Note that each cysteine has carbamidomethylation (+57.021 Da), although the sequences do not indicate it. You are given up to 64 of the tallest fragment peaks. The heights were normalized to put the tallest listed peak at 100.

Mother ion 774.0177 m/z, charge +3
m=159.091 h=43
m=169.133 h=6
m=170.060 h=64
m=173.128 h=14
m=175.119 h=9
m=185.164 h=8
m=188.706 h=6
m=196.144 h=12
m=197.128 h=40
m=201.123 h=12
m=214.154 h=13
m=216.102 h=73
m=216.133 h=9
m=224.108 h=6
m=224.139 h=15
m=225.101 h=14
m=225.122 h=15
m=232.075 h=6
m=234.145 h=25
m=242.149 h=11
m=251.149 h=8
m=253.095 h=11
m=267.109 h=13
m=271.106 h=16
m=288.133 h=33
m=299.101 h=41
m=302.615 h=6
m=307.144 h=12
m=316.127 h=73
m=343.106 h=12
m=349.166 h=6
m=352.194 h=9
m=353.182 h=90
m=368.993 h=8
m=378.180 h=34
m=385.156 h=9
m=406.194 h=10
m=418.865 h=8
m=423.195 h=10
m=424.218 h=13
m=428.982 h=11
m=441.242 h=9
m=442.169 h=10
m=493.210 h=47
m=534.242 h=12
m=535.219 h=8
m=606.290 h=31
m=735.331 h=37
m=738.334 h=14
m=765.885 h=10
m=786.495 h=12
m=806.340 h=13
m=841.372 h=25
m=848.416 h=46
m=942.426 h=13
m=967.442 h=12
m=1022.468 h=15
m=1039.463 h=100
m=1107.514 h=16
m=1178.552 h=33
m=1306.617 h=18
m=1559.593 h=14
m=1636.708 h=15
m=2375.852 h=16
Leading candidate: WEVISDEHGIDPTGSYQGDSK
Confidence: 0.90
Modified residues: none | Precursor mass error: +0.9 ppm | Explained intensity: 28% | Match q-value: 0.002 | Residues the ladder does not order: W1-E2, V3-D11, G14-Y16, S20-K21
Interpreted peaks: 234.145 is y2; 349.166 is y3; 406.194 is y4; 534.242 is y5; 841.372 is y8; 942.426 is y9; 1039.463 is y10; 316.127 is b2; 216.133 is y2-H2O; 1306.617 is y13-H2O; 288.133 is a2; 423.195 is int(HGID); 159.091 is immonium W

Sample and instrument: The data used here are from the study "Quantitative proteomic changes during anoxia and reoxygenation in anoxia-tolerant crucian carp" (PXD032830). The study asks how the proteome of the anoxia-tolerant crucian carp responds to anoxia and reoxygenation. Brain, heart and liver from fish kept in normoxia, five days of anoxia, or five days of anoxia plus one day of reoxygenation (six fish per group) were analysed by label-free proteomics. Experimental condition: organism: Carassius carassius. Proteins were cut into peptides with trypsin. Acquisition was done on Q Exactive.